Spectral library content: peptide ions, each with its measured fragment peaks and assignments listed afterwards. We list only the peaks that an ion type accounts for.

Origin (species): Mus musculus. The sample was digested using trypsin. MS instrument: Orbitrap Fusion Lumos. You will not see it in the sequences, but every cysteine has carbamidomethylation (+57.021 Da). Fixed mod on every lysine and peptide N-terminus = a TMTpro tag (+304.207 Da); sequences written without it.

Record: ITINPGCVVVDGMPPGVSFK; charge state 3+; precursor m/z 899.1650
(120.080) 96 <Imm-F>
(155.081) 116 <PG internal>
(200.139) 32 <IN-28 internal>
(212.102) 43 <NP internal>
(228.134) 75 <IN internal>
(252.134) 43 <PPG internal>
(254.149) 50 <PGV internal>
(272.123) 28 <VDG internal>
(305.214) 149 <tag ion>
(315.112) 127 <PGC internal>
(341.180) 26 <PGVS internal>
(351.202) 42 <PPGV internal>
(390.303) 48 <a1>
(414.180) 66 <PGCV internal>
(418.298) 172 <b1>
(451.319) 336 <y1>
(513.248) 40 <PGCVV internal>
(519.345) 142 <b2>
(598.388) 107 <y2>
(604.434) 29 <a3>
(614.418) 52 <b3-18>
(632.429) 248 <b3>
(685.420) 252 <y3>
(718.478) 45 <a4>
(746.472) 999 <b4>
(841.509) 115 <y5>
(843.525) 51 <b5>
(938.561) 276 <y6>
(1032.580) 40 <a7>
(1035.614) 973 <y7>
(1060.577) 199 <b7>
(1159.645) 100 <b8>
(1529.827) 26 <b12>
Estimated probability: 0.99

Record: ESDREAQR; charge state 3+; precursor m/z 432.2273
(112.087) 140 <Imm-R-17>
(158.092) 246 <y1-17>
(175.119) 999 <y1>
(286.151) 80 <y2-17>
(303.177) 109 <y2>
(305.214) 189 <tag ion>
(330.182) 258 <y5^2+>
(374.214) 247 <y3>
(434.257) 158 <b1>
(485.246) 103 <y4-18>
(503.256) 217 <y4>
(636.315) 78 <b3>
(642.332) 174 <y5-17>
(757.358) 60 <y6-17>
(844.390) 313 <y7-17>
Estimated probability: 0.99

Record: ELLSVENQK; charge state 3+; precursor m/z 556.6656
(159.112) 87 <SV-28 internal>
(183.112) 41 <LS-18 internal>
(187.107) 49 <SV internal>
(201.123) 45 <LS internal>
(229.118) 37 <VE internal>
(305.214) 279 <tag ion>
(406.262) 60 <a1>
(434.257) 514 <b1>
(451.319) 825 <y1>
(519.345) 71 <a2>
(547.340) 821 <b2>
(562.351) 173 <y2-17>
(579.378) 130 <y2>
(632.430) 77 <a3>
(660.425) 488 <b3>
(676.394) 89 <y3-17>
(693.421) 186 <y3>
(719.462) 61 <a4>
(729.445) 999 <b4-18>
(747.457) 701 <b4>
(805.438) 141 <y4-17>
(818.526) 37 <a5>
(822.463) 77 <y4>
(828.514) 106 <b5-18>
(846.524) 76 <b5>
(957.562) 510 <b6-18>
(975.566) 77 <b6>
Estimated probability: 0.99